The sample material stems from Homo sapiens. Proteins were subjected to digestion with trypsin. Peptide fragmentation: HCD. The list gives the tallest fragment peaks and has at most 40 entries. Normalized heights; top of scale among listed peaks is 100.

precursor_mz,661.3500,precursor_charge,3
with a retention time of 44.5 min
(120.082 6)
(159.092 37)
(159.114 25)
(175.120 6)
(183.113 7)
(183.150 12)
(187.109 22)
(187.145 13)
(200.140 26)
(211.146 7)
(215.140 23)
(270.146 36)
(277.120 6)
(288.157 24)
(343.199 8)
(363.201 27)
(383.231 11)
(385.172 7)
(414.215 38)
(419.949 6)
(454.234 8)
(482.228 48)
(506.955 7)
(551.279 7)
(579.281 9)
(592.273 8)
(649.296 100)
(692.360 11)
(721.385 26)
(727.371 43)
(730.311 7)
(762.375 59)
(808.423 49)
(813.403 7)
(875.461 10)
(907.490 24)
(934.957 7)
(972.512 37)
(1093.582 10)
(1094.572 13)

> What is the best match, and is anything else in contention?
SVTIQPPTGEPLLGNDSTR
Certainty: 99%

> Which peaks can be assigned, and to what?
175.120 y1 | 363.201 y3 | 592.273 y5 | 649.296 y6 | 762.375 y7 | 875.461 y8 | 972.512 y9 | 551.279 y10++ | 727.371 y14++ | 187.109 b2 | 288.157 b3 | 270.146 b3-H2O | 383.231 b4-H2O | 159.114 a2 | 183.150 internal PL-CO | 187.145 internal TI-CO | 211.146 internal PL | 215.140 internal TI | 343.199 internal TIQ | 385.172 internal PTGE | 482.228 internal PPTGE | 579.281 internal PPTGEP

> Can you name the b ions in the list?
b2 and b3.

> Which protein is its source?
Vang-like protein 1 (VANGL1, Q8TAA9), residues 45 to 63.

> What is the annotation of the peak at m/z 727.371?
m/z 727.371 is labelled y14++, which refers to the last 14 residues (PPTGEPLLGNDSTR), charge 2+.